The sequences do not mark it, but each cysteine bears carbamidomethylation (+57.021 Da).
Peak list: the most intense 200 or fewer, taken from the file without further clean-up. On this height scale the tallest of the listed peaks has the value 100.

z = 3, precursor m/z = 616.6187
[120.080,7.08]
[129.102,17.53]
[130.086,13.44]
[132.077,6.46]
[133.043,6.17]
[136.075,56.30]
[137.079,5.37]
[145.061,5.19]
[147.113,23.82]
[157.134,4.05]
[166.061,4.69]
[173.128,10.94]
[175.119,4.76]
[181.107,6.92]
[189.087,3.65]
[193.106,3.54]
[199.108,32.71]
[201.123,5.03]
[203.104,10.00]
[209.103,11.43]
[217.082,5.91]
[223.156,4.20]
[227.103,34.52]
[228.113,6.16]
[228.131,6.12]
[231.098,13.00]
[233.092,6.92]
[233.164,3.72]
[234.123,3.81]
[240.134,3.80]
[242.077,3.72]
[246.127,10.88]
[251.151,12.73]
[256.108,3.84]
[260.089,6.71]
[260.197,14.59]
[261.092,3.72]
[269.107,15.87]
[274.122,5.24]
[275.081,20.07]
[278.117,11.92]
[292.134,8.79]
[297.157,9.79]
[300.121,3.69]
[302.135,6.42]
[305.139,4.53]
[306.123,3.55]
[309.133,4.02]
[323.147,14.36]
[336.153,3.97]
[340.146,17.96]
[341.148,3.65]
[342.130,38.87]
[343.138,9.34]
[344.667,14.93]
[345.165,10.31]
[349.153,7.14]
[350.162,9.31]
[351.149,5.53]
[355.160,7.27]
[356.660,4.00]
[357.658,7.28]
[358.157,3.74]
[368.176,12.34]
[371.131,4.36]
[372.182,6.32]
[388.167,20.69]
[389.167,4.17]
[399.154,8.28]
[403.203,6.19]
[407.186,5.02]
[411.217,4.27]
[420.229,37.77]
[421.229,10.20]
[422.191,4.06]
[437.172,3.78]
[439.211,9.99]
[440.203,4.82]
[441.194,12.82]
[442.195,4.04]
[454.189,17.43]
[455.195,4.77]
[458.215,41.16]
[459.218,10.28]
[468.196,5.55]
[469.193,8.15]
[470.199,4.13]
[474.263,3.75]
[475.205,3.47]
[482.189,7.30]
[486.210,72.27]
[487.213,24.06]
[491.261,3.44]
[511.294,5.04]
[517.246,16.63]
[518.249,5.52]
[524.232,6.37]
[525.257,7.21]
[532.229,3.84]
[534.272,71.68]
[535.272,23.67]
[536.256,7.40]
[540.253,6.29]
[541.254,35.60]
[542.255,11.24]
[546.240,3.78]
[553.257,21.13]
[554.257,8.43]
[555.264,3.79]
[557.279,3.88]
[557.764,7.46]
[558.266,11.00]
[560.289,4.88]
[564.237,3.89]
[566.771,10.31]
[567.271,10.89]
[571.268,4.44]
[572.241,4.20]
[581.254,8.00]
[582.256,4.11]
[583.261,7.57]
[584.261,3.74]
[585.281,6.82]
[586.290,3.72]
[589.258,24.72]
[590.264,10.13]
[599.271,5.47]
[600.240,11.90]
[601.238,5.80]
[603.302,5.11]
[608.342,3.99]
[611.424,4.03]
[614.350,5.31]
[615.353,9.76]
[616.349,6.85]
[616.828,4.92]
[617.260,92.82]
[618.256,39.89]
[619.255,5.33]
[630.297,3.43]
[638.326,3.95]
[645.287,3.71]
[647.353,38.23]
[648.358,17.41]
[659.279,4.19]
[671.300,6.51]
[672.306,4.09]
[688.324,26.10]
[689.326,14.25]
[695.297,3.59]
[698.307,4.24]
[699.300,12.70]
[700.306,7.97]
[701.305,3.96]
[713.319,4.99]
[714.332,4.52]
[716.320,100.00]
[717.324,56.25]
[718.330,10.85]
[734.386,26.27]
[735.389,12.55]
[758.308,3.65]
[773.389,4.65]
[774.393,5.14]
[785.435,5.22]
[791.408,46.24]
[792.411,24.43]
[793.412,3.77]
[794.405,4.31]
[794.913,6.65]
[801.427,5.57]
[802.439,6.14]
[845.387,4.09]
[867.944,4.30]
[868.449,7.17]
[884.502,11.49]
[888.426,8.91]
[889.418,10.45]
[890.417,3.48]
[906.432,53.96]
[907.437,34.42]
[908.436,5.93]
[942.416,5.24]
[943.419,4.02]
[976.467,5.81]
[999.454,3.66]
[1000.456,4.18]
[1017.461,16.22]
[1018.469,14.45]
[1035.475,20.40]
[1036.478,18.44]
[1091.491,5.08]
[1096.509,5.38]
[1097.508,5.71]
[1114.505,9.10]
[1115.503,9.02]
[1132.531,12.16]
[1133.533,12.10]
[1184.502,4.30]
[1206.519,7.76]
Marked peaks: y1 +K at 147.113, y2 +L at 260.197, y3 +C at 420.229, y4 +N at 534.272, y5 +L at 647.353, y6 +S at 734.386, y7 +G at 791.408, y8 +D at 906.432, y9 +E at 1035.475, y10 +P at 1132.531, y10++ at 566.771, b2 +YN at 278.117, b3 +A at 349.153, b4 +H at 486.210, b5++ +M at 309.133, b6 +V at 716.320, b7++ +P at 407.186, b8 +E at 942.416, y1-H2O at 129.102, y1-NH3 at 130.086, y3-NH3 at 403.203, y4-NH3 at 517.246, y8-H2O at 888.426, y8-NH3 at 889.418, y9-H2O at 1017.461, y10-H2O++ at 557.764, b4-H2O at 468.196, b5-H2O++ at 300.121, b6-H2O at 698.307, b6-NH3 at 699.300, a4 at 458.215, a6 at 688.324, GS internal at 145.061, SL-CO internal at 173.128, AH-CO internal at 181.107, PE-CO internal at 199.108, SL internal at 201.123, AH internal at 209.103, PE internal at 227.103, DGS-H2O internal at 242.077, CL-CO internal at 246.127, DGS internal at 260.089, HM internal at 269.107, CL internal at 274.122, NC internal at 275.081, NAH internal at 323.147, AHM internal at 340.146, PED internal at 342.130, HMV internal at 368.176, LNC internal at 388.167, PEDG internal at 399.154, AHMV internal at 439.211, NAHM internal at 454.189, PEDGSL internal at 599.271, imm C(cam) at 133.043, imm Y at 136.075, imm Y isotope at 137.079, AHM internal isotope at 341.148, LNC internal isotope at 389.167, y3 isotope at 421.229, NAHM internal isotope at 455.195, a4 isotope at 459.218, b4 isotope at 487.213, y4-NH3 isotope at 518.249, y4 isotope at 535.272, y10++ isotope at 567.271, y5 isotope at 648.358, a6 isotope at 689.326, b6-NH3 isotope at 700.306, b6-NH3 2nd isotope at 701.305, b6 isotope at 717.324, b6 2nd isotope at 718.330, y6 isotope at 735.389, y7 isotope at 792.411, y7 2nd isotope at 793.412, y8-NH3 isotope at 890.417, y8 isotope at 907.437, y8 2nd isotope at 908.436, b8 isotope at 943.419, y9-H2O isotope at 1018.469, y9 isotope at 1036.478, y10 isotope at 1133.533
Peptide candidates:
1. YNAHMVPEDGSLNCLK - firm, 98%
Mods: only the fixed ones
Molecular formula: C78H122N22O26S2
From protein: SEC14-like protein 4 (Sec14l4, Q8R0F9)
Observed mass: 1846.834 Da
Stretches of unproven order: Y1-N2

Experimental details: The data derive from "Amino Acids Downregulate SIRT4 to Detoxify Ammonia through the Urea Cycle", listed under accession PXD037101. The sample originates from Mus musculus. Sample conditions: material: liver; extract: carbamyl-lysine peptide immunoenrichment. Protease used: trypsin. MS instrument: Orbitrap Fusion Lumos | fragmentation: HCD.